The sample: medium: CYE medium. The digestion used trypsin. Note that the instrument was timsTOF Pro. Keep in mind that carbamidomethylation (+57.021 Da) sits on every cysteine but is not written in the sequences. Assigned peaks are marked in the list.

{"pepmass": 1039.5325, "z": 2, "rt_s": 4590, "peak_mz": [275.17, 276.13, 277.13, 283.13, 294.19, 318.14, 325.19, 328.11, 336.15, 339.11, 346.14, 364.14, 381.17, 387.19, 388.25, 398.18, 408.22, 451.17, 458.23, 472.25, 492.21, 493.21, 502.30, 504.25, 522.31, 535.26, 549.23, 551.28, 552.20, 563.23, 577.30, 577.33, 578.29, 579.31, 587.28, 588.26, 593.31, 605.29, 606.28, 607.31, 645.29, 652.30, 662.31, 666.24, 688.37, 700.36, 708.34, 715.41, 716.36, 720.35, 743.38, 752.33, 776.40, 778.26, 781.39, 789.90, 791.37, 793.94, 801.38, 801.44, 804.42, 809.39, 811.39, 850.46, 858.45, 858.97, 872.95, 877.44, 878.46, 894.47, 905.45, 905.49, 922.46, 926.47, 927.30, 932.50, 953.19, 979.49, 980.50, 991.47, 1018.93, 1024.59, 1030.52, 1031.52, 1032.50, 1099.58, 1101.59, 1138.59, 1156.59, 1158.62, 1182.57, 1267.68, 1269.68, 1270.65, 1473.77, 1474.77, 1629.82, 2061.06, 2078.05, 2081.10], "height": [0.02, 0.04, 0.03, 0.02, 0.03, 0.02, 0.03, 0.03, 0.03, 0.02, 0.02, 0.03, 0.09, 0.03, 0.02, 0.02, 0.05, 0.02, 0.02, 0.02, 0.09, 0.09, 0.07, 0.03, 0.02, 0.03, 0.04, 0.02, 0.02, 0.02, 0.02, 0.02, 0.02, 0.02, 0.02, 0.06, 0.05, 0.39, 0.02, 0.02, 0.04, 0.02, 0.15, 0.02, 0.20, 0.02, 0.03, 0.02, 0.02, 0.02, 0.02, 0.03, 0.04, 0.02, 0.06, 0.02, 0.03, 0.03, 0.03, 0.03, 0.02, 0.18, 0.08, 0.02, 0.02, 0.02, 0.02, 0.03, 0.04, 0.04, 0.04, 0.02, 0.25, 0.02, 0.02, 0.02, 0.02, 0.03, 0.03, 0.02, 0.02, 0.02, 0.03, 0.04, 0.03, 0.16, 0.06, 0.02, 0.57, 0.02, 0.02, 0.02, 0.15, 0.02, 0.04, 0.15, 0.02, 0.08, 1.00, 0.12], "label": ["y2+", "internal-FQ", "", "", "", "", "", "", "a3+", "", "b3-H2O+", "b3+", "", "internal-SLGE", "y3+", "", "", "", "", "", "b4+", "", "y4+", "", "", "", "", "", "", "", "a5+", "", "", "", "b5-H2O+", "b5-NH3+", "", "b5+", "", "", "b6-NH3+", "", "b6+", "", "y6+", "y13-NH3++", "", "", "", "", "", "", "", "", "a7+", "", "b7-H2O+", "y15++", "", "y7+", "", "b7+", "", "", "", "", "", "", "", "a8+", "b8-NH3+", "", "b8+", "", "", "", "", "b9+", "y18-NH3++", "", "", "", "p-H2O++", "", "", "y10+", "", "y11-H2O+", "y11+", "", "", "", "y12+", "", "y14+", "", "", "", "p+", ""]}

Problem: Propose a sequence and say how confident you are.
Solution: TDFQIGFIGPNSLGENLQK
Estimated probability: 0.99

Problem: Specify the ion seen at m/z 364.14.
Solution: The ion b3+ accounts for m/z 364.14: the first 3 residues (TDF), charge 1+.

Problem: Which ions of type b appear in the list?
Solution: b3, b4, b5, b6, b7, b8 and b9.